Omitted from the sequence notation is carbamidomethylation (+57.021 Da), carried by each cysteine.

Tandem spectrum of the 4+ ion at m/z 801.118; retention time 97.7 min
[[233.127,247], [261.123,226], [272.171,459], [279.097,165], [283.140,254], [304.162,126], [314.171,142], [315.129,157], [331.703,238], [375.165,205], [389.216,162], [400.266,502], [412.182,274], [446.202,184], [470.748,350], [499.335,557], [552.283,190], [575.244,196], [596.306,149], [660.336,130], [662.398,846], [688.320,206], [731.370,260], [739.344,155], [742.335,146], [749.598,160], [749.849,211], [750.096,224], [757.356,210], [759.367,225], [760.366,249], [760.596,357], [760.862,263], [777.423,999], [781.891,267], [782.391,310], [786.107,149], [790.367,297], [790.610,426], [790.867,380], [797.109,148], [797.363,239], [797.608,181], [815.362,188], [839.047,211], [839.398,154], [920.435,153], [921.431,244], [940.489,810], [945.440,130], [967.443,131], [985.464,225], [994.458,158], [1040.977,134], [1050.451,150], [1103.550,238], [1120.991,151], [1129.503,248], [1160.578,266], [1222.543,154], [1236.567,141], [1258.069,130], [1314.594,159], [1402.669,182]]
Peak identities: 777.42 -> y6, 662.40 -> y5, 940.49 -> y7, 499.34 -> y4, 400.27 -> y3, 272.17 -> y2, 470.75 -> y7++, 412.18 -> PNAE internal, 1160.58 -> y9, 731.37 -> a7, 283.14 -> PNA internal, 233.13 -> a2, 1103.55 -> y8, 331.70 -> y5++, 261.12 -> b2, 759.37 -> b7, 375.17 -> b3, 575.24 -> b5, 552.28 -> y8++, 446.20 -> b4, 1402.67 -> y11, 279.10 -> YD internal, 389.22 -> y6++, 315.13 -> NAE internal, 920.44 -> y14++, 596.31 -> PNAELA internal, 742.34 -> b7-NH3, 314.17 -> y7+++, 945.44 -> b8
Candidates, best first:
- YPNAELAWCQEEHK(+43.01)NQGYYDYVKPR (prob. 0.98)
Modifications: carbamylation on K14
Formula: C143H201N39O44S
Calculated monoisotopic mass: 3200.4410 Da
Backbone bonds with an ion: 16 of 24
From protein: 2-oxoglutarate dehydrogenase complex component E1 (OGDH, Q02218)
Taxon: Homo sapiens
Neutral mass: 3200.443 Da
Residues whose order the peaks leave open: Y1-P2, L6-A7, C9-E11, E12-K14, N15-Q16, P24-R25

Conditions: Sample origin: Homo sapiens. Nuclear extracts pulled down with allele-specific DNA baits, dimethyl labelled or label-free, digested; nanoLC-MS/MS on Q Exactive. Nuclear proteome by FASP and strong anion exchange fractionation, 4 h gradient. Recorded for this sample: strain: LoVo. Digestion: trypsin. Fragmentation | HCD.